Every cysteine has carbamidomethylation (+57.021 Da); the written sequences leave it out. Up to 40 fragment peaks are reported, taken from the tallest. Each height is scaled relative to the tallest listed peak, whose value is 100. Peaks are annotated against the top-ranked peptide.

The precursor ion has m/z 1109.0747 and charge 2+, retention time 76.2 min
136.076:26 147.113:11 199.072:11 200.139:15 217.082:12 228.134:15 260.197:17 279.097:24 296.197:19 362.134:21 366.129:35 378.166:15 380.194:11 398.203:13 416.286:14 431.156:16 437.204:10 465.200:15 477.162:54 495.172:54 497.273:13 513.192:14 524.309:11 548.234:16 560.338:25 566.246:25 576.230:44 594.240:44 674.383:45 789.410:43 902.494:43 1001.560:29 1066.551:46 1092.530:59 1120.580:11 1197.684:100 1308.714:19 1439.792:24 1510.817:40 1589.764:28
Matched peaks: y1 +K = 147.113, y2 +I = 260.197, y4 +GV = 416.286, y6 +GS = 560.338, y7 +N = 674.383, y8 +D = 789.410, y9 +I = 902.494, y10 +V = 1001.560, y12 +PV = 1197.684, y14 +NQ = 1439.792, y15 +A = 1510.817, b2 +ES = 217.082, b4 +YD = 495.172, b5 +V = 594.240, y13-17 = 1308.714, b2-18 = 199.072, b3-18 = 362.134, b4-18 = 477.162, b5-18 = 576.230, a5 = 566.246, int(YD) = 279.097, int(PVV) = 296.197, int(SYD) = 366.129, int(YDV) = 378.166, int(SYDV) = 465.200, int(PVVID) = 524.309, Imm-Y = 136.076
Interpretation: ESYDVIANQPVVIDNGSGVIK
Probability: 99%
Calculated monoisotopic mass: 2216.1325 Da
Backbone bonds with an ion: 14 of 20
Taxon: Homo sapiens
Observed mass: 2216.135 Da
Residues the ladder does not order: E1-S2, Y3-D4, N8-Q9, P10-V11, G16-S17, G18-V19

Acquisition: The sample was taken from Homo sapiens. Conditions of this sample: clinical group: histologically normal; time: fetal; material: brain; extract: basic reversed-phase peptide fractionation; method: basic reversed-phase fractionation, LTQ Orbitrap Elite; fraction: 06. The sample was digested using trypsin. Ions fragmented via HCD.